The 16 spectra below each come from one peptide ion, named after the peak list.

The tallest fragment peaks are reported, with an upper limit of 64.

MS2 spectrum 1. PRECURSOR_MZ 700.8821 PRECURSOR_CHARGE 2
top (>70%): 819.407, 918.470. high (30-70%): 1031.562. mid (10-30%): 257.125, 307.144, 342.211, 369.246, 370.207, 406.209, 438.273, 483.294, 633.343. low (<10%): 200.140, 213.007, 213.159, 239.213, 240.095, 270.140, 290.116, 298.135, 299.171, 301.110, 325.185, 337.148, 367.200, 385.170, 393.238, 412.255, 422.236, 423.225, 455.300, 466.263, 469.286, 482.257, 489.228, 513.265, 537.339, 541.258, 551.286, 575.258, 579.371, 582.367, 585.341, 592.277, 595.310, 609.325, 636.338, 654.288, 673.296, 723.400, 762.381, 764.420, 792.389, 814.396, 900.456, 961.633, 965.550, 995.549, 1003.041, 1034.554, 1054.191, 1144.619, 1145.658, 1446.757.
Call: AANILVGENLVC[+57.0215]K
Certainty: near certain, 99%
Monoisotopic mass: 1399.7493 Da | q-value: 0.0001
Peak identities:
y2+ +C[+57.0215]K: 307.144
y3+ +V: 406.209
y5+ +NL: 633.343
y6+ +E: 762.381
y7+ +G: 819.407
y8+ +V: 918.470
y9+ +L: 1031.562
y10+ +I: 1144.619
b3+ +AAN: 257.125
b4+ +I: 370.207
b5+ +L: 483.294
b6+ +V: 582.367
b10+: 995.549
y2-NH3+: 290.116
y8-H2O+: 900.456
b3-NH3+: 240.095
b5-NH3+: 466.263
a4+: 342.211
a5+: 455.300
LV internal: 213.159
ANI internal: 299.171
ANIL internal: 412.255

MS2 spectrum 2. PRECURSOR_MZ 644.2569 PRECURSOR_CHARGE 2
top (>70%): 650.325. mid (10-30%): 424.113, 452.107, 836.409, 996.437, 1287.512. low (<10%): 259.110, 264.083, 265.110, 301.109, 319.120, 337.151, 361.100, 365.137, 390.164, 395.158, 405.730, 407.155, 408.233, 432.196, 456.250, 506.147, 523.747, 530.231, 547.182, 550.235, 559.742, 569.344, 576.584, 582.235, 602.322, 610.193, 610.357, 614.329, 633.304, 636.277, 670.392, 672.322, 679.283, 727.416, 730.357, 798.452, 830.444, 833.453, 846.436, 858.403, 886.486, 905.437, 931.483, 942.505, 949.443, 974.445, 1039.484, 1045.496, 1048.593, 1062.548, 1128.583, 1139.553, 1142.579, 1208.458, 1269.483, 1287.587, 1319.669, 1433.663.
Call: C[+57.0215]MC[+57.0215]WPGYTGR
Certainty: very likely, 90%
Monoisotopic mass: 1286.4995 Da | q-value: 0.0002
Peak identities:
y6+: 650.325
y7+ +W: 836.409
y8+ +C[+57.0215]: 996.437
b3+ +C[+57.0215]MC[+57.0215]: 452.107
y6-NH3+: 633.304
a2+: 264.083
a3+: 424.113
precursor+: 1287.512

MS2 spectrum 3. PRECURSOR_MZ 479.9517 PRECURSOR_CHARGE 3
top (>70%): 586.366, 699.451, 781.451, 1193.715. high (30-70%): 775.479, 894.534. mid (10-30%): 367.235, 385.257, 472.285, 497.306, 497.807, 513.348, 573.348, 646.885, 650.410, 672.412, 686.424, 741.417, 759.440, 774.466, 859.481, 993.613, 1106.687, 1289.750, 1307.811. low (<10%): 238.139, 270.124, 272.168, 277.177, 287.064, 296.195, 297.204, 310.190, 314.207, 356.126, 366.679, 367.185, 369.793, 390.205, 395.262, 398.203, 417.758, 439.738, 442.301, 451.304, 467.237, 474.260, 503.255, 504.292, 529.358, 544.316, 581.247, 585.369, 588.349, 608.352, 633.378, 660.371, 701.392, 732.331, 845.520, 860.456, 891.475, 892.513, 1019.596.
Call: MLSLVLMHKPLR
Certainty: near certain, 99%
Monoisotopic mass: 1436.8360 Da | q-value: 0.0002
Peak identities:
y3+ +PLR: 385.257
y4+ +K: 513.348
y5+ +H: 650.410
y6+ +M: 781.451
y7+ +L: 894.534
y8+ +V: 993.613
y8++: 497.306
y9+ +L: 1106.687
y10+ +S: 1193.715
b5+: 544.316
y5-NH3+: 633.378
LSL-H2O internal: 296.195
LSL internal: 314.207

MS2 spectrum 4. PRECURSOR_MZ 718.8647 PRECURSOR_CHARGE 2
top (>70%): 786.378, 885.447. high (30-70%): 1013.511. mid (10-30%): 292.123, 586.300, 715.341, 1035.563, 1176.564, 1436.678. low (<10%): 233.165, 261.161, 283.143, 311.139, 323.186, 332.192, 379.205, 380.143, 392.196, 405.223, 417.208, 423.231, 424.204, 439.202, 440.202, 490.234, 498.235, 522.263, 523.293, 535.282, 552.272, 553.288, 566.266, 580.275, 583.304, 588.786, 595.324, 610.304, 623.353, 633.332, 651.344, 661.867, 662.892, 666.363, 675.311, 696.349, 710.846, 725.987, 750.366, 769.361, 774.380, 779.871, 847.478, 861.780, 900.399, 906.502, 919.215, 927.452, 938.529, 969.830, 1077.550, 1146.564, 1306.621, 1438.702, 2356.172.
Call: LFYQVAEYTFR
Certainty: near certain, 99%
Monoisotopic mass: 1435.7136 Da | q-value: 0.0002
Peak identities:
y3+ +TFR: 423.231
y4+ +Y: 586.300
y5+ +E: 715.341
y6+ +A: 786.378
y7+ +V: 885.447
y8+ +Q: 1013.511
y9+ +Y: 1176.564
y9++: 588.786
b2+ +LF: 261.161
b4+ +YQ: 552.272
b5+ +V: 651.344
y3-H2O+: 405.223
y6-NH3+: 769.361
y9-NH3++: 580.275
y10-NH3+: 1306.621
b5-H2O+: 633.332
a2+: 233.165
a5+: 623.353
FY-CO internal: 283.143
FY internal: 311.139

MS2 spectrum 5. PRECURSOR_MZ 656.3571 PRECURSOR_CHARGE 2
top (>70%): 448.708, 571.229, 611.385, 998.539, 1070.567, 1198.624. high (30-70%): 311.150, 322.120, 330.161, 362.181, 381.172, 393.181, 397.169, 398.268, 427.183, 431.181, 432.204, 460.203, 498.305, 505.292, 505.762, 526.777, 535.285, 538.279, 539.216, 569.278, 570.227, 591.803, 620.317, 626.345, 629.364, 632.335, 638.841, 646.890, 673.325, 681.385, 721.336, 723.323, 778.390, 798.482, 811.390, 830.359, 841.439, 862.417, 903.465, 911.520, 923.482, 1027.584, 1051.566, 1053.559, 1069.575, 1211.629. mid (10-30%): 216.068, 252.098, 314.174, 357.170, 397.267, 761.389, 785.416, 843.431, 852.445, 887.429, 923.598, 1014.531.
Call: LEASNWLTHIK
Certainty: near certain, 99%
Monoisotopic mass: 1310.6983 Da | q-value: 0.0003
Peak identities:
y4+: 498.305
y5+ +L: 611.385
y7+ +NW: 911.520
y8+ +S: 998.539
y9+ +A: 1069.575
y9++: 535.285
y10+ +E: 1198.624
b3+ +LEA: 314.174
y9-H2O+: 1051.566
y9-NH3++: 526.777
WLTH internal: 538.279

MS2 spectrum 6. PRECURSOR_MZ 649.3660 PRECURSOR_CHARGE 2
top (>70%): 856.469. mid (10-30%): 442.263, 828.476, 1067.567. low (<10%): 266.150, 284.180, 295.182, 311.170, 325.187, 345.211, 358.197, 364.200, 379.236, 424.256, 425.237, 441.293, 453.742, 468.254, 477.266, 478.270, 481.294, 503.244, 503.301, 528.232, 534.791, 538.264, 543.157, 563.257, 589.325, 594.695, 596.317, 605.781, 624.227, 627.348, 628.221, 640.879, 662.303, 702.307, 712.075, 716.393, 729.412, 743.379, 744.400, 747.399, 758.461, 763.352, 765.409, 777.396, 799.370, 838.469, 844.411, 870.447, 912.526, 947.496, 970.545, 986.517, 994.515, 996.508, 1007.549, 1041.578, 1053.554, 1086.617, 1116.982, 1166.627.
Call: IRPNDFIPNVI
Certainty: near certain, 99%
Monoisotopic mass: 1296.7190 Da | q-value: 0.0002
Peak identities:
y3+ +NVI: 345.211
y4+ +P: 442.263
b4+: 481.294
b5+ +D: 596.317
b6+ +F: 743.379
b7+ +I: 856.469
b8++ +P: 477.266
b9+ +N: 1067.567
b10+ +V: 1166.627
y4-H2O+: 424.256
y4-NH3+: 425.237
b7-H2O+: 838.469
b8-H2O++: 468.254
a7+: 828.476
PNV internal: 311.170
IPN internal: 325.187

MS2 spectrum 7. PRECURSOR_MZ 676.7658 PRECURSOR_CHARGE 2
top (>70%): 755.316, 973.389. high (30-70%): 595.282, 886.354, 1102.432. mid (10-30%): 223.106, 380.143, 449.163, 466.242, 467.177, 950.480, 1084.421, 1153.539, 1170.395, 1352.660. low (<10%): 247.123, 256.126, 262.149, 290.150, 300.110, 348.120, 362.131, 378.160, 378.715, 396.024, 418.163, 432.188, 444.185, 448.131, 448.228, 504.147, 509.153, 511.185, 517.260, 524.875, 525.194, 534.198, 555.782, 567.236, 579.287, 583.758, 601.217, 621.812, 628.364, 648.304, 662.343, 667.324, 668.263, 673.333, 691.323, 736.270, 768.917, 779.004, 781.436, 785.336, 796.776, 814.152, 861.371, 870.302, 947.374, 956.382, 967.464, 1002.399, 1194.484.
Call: SYESMC[+57.0215]EYQR
Certainty: near certain, 99%
Monoisotopic mass: 1351.5173 Da | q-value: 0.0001
Peak identities:
y3+ +YQR: 466.242
y4+ +E: 595.282
y5+ +C[+57.0215]: 755.316
y5++: 378.160
y6+ +M: 886.354
y7+ +S: 973.389
y8+ +E: 1102.432
b3+ +SYE: 380.143
b4+ +S: 467.177
y3-H2O+: 448.228
y8-H2O+: 1084.421
b3-H2O+: 362.131
b4-H2O+: 449.163
a2+: 223.106
precursor-NH3++: 668.263
ESM internal: 348.120
YESM internal: 511.185

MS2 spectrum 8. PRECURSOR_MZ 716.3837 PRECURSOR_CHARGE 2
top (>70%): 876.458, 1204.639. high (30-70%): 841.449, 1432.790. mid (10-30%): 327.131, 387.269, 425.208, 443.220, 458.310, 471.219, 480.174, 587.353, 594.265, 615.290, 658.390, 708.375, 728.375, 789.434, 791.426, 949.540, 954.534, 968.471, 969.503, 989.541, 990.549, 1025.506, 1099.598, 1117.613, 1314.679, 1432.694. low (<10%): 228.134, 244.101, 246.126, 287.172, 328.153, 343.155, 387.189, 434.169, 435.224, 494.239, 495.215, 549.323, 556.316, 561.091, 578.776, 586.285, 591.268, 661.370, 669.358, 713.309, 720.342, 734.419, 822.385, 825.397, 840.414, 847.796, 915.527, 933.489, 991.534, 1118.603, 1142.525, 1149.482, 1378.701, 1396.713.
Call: VQSQLSMAEAVLR
Certainty: near certain, 99%
Monoisotopic mass: 1430.7551 Da | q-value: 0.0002
Peak identities:
y3+ +VLR: 387.269
y4+ +A: 458.310
y5+ +E: 587.353
y6+ +A: 658.390
y7+ +M: 789.434
y8+ +S: 876.458
y9+ +L: 989.541
y10+ +Q: 1117.613
y11+ +S: 1204.639
b2+ +VQ: 228.134
b4+ +SQ: 443.220
b5+ +L: 556.316
y10-H2O+: 1099.598
y12-H2O+: 1314.679
b4-H2O+: 425.208
a3+: 287.172
y9+ M+1: 990.549

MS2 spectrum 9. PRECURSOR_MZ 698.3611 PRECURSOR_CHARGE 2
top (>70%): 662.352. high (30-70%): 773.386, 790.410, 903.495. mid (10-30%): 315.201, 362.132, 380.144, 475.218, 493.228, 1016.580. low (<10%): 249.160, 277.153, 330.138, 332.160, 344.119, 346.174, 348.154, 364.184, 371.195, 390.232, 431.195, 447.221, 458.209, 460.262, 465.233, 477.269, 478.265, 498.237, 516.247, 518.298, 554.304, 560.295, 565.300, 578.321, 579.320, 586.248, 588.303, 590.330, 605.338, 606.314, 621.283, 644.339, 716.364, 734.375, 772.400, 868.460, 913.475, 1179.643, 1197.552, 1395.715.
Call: MVAEVFILWC[+57.0215]K
Certainty: very likely, 85%
Monoisotopic mass: 1394.7091 Da | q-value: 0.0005
Peak identities:
y3+ +WC[+57.0215]K: 493.228
y4+ +L: 606.314
b4+: 431.195
b7+ +VFI: 790.410
b8+ +L: 903.495
b7-H2O+: 772.400
precursor+: 1395.715
AEVF internal: 447.221

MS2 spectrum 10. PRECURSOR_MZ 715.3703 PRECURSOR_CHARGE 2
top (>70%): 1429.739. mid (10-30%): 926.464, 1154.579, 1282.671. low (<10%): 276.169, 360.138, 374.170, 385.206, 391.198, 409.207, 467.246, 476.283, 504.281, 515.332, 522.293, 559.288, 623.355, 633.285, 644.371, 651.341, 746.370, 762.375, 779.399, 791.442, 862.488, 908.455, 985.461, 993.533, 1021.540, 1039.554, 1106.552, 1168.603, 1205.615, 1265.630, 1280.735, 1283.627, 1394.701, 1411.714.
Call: FKDIFQEIFDK
Certainty: near certain, 99%
Monoisotopic mass: 1428.7289 Da | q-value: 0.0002
Peak identities:
y3+ +FDK: 409.207
y4+ +I: 522.293
y7+ +FQE: 926.464
y8+ +I: 1039.554
y9+ +D: 1154.579
y10+ +K: 1282.671
b2+ +FK: 276.169
b3+ +D: 391.198
b4+ +I: 504.281
b5+ +F: 651.341
b6+ +Q: 779.399
b7+ +E: 908.455
b8+ +I: 1021.540
b9+ +F: 1168.603
b10+ +D: 1283.627
b3-NH3+: 374.170
b6-NH3+: 762.375
b10-H2O+: 1265.630
a5+: 623.355
precursor+: 1429.739

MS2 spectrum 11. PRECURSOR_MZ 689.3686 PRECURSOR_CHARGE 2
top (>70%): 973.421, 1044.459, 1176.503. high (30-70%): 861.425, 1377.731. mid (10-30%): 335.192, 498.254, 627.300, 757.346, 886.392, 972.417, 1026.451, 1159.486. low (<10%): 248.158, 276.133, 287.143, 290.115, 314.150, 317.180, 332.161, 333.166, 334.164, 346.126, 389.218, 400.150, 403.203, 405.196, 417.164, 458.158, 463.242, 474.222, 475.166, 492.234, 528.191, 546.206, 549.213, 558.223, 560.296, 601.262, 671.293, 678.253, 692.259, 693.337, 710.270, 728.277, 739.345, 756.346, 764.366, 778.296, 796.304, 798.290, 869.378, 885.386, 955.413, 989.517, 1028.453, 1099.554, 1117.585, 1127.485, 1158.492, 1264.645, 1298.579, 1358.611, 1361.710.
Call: LFQKPANFEQR
Certainty: very likely, 90%
Monoisotopic mass: 1376.7201 Da | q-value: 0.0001
Peak identities:
y5+: 693.337
y6+ +A: 764.366
y7+ +P: 861.425
y8+ +K: 989.517
y9+ +Q: 1117.585
y10+ +F: 1264.645
b3+ +LFQ: 389.218
y9-H2O+: 1099.554
precursor+: 1377.731

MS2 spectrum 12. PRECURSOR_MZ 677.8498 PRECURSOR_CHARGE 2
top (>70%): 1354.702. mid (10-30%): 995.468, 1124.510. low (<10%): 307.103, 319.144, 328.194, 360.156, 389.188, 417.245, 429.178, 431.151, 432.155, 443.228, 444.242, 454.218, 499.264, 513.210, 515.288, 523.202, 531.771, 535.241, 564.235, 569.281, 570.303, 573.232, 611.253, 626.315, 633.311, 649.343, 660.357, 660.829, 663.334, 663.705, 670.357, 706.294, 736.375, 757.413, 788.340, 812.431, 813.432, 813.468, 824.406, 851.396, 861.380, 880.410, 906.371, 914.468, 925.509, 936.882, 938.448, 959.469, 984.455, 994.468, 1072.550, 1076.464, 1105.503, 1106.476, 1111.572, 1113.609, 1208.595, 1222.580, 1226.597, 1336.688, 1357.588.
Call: KDDALELQSHAK
Certainty: very likely, 90%
Monoisotopic mass: 1353.6888 Da | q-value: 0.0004
Peak identities:
y5+: 570.303
y7+ +EL: 812.431
y8+ +L: 925.509
y10+ +DA: 1111.572
y11+ +D: 1226.597
b10++: 569.281
b11+ +A: 1208.595
precursor+: 1354.702

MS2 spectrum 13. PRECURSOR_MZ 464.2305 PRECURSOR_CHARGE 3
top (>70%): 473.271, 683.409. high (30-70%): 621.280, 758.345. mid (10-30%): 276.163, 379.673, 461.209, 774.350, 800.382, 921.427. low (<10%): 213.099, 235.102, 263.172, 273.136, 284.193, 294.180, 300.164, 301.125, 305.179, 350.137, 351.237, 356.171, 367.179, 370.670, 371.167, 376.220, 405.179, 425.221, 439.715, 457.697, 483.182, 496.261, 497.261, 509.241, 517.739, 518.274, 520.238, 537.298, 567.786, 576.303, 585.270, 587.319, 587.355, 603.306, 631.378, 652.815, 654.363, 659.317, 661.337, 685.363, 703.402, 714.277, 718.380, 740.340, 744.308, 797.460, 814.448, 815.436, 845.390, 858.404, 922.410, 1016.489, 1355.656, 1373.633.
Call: WAVLYHTEDTR
Certainty: near certain, 99%
Monoisotopic mass: 1389.6677 Da | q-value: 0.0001
Peak identities:
y2+ +TR: 276.163
y4+ +ED: 520.238
y5+ +T: 621.280
y6+ +H: 758.345
y6++: 379.673
y7++ +Y: 461.209
y8++ +L: 517.739
y6-H2O+: 740.340
y6-H2O++: 370.670
y6-NH3++: 371.167
y8-H2O+: 1016.489
y8-NH3++: 509.241
AVL internal: 284.193
VLY internal: 376.220
HTED internal: 483.182

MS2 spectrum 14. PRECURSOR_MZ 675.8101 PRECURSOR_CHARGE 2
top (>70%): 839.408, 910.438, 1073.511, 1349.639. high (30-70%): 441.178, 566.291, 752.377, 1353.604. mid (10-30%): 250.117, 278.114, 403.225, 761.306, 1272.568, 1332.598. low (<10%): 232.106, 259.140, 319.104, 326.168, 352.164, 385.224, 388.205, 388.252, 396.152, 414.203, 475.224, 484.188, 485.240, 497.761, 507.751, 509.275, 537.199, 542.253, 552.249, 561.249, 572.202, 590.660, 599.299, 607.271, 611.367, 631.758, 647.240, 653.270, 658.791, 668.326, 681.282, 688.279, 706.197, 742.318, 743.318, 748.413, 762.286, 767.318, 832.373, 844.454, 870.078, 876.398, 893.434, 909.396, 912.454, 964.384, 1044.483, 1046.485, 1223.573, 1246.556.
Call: EPVDTRVSC[+57.0215]C[+57.0215]K
Certainty: very likely, 90%
Monoisotopic mass: 1349.6068 Da | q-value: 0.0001
Peak identities:
y5+: 653.270
y7+ +TR: 910.438
b3+ +EPV: 326.168
b5+ +DT: 542.253
b9+: 1044.483

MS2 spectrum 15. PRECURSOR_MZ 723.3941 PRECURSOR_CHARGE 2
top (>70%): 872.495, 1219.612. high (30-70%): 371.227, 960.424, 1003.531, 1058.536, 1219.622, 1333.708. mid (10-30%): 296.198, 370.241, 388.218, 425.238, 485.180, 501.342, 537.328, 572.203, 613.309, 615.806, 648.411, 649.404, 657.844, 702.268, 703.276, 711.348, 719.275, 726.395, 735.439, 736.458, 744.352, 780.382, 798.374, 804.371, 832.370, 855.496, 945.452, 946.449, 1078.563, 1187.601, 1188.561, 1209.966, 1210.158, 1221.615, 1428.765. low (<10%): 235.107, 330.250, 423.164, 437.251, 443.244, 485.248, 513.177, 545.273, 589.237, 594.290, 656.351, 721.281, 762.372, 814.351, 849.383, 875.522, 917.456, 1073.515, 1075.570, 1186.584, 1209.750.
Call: LISEMHSFIQIK
Certainty: near certain, 99%
Monoisotopic mass: 1444.7748 Da | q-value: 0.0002
Peak identities:
y4+: 501.342
y5+ +F: 648.411
y6+ +S: 735.439
y7+ +H: 872.495
y8+ +M: 1003.531
y10+ +SE: 1219.612
b4+: 443.244
b6+ +MH: 711.348
b7+ +S: 798.374
b8+ +F: 945.452
b9+ +I: 1058.536
b10+ +Q: 1186.584
y3-NH3+: 371.227
y11-H2O++: 657.844
b3-H2O+: 296.198
b4-H2O+: 425.238
b7-H2O+: 780.382
a8+: 917.456
SEMH internal: 485.180
HSFI internal: 485.248

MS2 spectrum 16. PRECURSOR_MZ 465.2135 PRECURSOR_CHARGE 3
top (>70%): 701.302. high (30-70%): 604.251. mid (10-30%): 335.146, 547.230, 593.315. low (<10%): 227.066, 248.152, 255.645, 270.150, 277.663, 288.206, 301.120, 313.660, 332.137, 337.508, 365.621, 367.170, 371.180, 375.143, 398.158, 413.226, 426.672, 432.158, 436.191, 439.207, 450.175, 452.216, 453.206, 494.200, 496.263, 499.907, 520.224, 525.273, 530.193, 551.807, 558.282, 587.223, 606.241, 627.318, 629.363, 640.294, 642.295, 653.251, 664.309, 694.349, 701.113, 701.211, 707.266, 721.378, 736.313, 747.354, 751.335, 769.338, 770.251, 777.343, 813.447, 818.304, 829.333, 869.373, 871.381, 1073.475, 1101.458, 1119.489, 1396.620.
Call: HKFPDEDSYQK
Certainty: very likely, 90%
Monoisotopic mass: 1392.6310 Da | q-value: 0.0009
Peak identities:
y4+: 525.273
y5+ +D: 640.294
y6+ +E: 769.338
b3+ +HKF: 413.226
b4++ +P: 255.645
b7+ +DED: 869.373
b9+ +SY: 1119.489
y6-H2O+: 751.335
b2-H2O+: 248.152
b7-NH3++: 426.672
b9-H2O+: 1101.458

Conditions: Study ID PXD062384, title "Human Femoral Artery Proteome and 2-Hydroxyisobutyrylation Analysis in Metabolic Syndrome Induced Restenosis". Derived from Homo sapiens. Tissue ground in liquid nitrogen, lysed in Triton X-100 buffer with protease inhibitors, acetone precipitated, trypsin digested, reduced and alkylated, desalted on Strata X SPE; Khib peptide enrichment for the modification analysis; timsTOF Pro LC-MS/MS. The proteins underwent trypsin digestion. The instrument used was timsTOF Pro. Multiply charged fragments may be listed at their singly charged m/z, since the data were charge-deconvoluted.